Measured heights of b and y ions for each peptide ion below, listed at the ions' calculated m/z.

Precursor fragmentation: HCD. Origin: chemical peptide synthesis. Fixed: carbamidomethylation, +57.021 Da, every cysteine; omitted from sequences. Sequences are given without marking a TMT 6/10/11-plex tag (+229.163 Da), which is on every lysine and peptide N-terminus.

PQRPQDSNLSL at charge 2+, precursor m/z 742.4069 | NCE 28
132.102 2 y1
219.134 12 y2
332.218 3 y3
418.751 5 b5^2
455.282 4 b2
476.264 100 b6^2
519.780 6 b7^2
533.293 2 y5
576.802 47 b8^2
611.383 13 b3
633.344 91 b9^2
676.860 99 b10^2
873.431 6 y8
951.521 5 b6
1029.532 2 y9
1152.596 5 b8
1157.591 1 y10
1265.680 4 b9

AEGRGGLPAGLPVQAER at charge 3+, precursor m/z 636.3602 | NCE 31
175.119 60 y1
301.207 4 b1
304.162 3 y2
322.190 16 b4^2
350.193 28 y6^2
350.701 8 b5^2
375.199 4 y3
379.211 5 b6^2
406.735 2 y7^2
430.250 18 b2
435.753 25 b7^2
484.280 8 b8^2
503.257 8 y4
519.291 25 y10^2
519.798 19 b9^2
548.309 31 b10^2
602.326 7 y5
604.343 11 y12^2
604.851 100 b11^2
653.377 10 b12^2
699.378 85 y6
700.394 22 b5
702.912 41 b13^2
739.415 41 y15^2
766.941 42 b14^2
802.460 23 b15^2
803.937 7 y16^2
812.462 7 y7
866.981 87 b16^2
869.484 25 y8
870.500 17 b7
940.521 14 y9
1037.574 51 y10
1038.589 23 b9
1095.611 6 b10
1208.695 17 b11
1264.701 9 y13

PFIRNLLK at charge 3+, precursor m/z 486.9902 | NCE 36
245.184 1 y2^2
358.747 2 y4^2
372.242 32 b4^2
376.276 100 y1
429.263 17 b5^2
436.798 4 y5^2
474.291 47 b2
485.805 11 b6^2
489.360 75 y2
493.340 4 y6^2
542.347 8 b7^2
566.874 8 y7^2
587.375 30 b3
602.444 24 y3
716.487 30 y4
857.519 2 b5
1083.688 2 b7

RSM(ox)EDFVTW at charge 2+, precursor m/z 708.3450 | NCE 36
205.097 47 y1
306.145 50 y2
375.194 2 b4^2
386.271 6 b1
432.708 100 b5^2
506.242 32 b6^2
555.776 15 b7^2
606.300 5 b8^2
749.381 2 b4
864.408 29 b5
1011.477 19 b6
1110.545 6 b7

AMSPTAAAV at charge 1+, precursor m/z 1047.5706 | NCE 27
301.207 20 b1
331.198 1 y4
432.245 45 y5
519.280 100 b3
529.298 23 y6
616.330 9 y7
717.380 28 b5
747.371 3 y8
788.417 69 b6
859.455 97 b7
930.492 78 b8

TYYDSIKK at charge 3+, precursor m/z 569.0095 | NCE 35
331.218 31 b1
367.270 6 y2^2
376.276 40 y1
423.812 6 y3^2
467.328 100 y4^2
494.281 24 b2
524.842 10 y5^2
606.374 17 y6^2
657.345 13 b3
665.376 7 b7^2
687.905 27 y7^2
733.534 10 y2
772.371 71 b4
846.618 2 y3
859.404 19 b5
933.650 6 y4
972.488 10 b6
1048.677 7 y5
1211.740 4 y6

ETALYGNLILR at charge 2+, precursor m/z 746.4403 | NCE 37
175.119 91 y1
288.203 16 y2
359.213 74 b1
401.287 11 y3
460.260 40 b2
514.371 11 y4
531.298 67 b3
628.414 5 y5
644.382 100 b4
685.436 26 y6
807.445 34 b5
848.499 35 y7
864.466 37 b6
961.583 25 y8
978.509 90 b7
1032.620 29 y9
1091.593 46 b8
1133.668 59 y10
1204.677 17 b9
1317.762 15 b10

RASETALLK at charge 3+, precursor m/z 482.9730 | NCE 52
193.639 20 b1^2
272.674 9 b3^2
337.195 34 b4^2
376.276 100 y1
386.271 20 b1
387.719 18 b5^2
423.238 8 b6^2
457.308 3 b2
489.360 56 y2
544.340 8 b3
602.444 10 y3
673.383 18 b4
673.481 2 y4
774.431 21 b5
845.468 11 b6

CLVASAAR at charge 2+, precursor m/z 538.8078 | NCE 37
175.119 100 y1
246.156 5 y2
317.193 3 y3
390.201 40 b1
404.225 6 y4
475.262 18 y5
503.285 39 b2
574.331 24 y6
602.353 43 b3
673.390 35 b4
687.415 30 y7
760.422 46 b5
831.460 33 b6
902.497 26 b7